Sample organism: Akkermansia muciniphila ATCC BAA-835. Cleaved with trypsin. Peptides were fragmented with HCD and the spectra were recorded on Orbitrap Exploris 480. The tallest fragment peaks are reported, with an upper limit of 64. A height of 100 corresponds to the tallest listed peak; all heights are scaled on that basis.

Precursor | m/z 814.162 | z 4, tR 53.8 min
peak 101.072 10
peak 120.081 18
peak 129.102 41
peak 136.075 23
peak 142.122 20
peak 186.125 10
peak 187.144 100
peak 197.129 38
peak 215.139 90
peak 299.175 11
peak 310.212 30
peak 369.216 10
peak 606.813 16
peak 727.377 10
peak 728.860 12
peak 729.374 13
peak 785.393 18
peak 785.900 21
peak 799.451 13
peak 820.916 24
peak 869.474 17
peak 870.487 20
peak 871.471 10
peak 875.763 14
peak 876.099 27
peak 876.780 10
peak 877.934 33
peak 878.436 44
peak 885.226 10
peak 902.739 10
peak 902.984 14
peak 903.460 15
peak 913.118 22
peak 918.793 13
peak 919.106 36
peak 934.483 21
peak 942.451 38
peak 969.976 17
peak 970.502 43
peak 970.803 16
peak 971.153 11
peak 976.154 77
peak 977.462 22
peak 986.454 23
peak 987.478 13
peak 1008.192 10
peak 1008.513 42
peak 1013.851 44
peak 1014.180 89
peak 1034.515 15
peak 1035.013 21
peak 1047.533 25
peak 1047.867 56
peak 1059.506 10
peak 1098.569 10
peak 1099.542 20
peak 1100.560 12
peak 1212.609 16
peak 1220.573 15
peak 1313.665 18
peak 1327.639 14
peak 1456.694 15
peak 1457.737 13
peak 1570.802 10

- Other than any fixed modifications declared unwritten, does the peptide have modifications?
  The answer is no.

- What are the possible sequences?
  ITITAEGKDEQEALNALEDLIYRKFEED (prob. 0.99)

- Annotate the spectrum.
  immonium Q 101.072, immonium F 120.081, immonium Y 136.075, internal-GK 186.125, a2 187.144, b2-H2O 197.129, b2 215.139, b3-H2O 310.212, y9²⁺ 606.813, y11²⁺ 728.860, y12²⁺ 785.393, y12²⁺ M+1 785.900, y13²⁺ 820.916, y22³⁺ 875.763, y22³⁺ M+1 876.099, y14²⁺ 877.934, y14²⁺ M+1 878.436, y23³⁺ 918.793, y15²⁺ 934.483, y24³⁺ 942.451, y16²⁺ 969.976, y25³⁺ 976.154, y7 986.454, y26³⁺ 1013.851, y26³⁺ M+1 1014.180, y17²⁺ 1034.515, y17²⁺ M+1 1035.013, y27³⁺ 1047.533, y27³⁺ M+1 1047.867, y8 1099.542, y9 1212.609, y20²⁺ 1220.573, y10 1327.639, y11 1456.694

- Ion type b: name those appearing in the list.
  b2.

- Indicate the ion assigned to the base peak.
  The ion a2 accounts for m/z 187.144: the first 2 residues (IT), charge 1+, minus CO.

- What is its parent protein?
  Phosphotransferase system, phosphocarrier protein HPr (Amuc_1757, B2UML9), residues 61 to 88.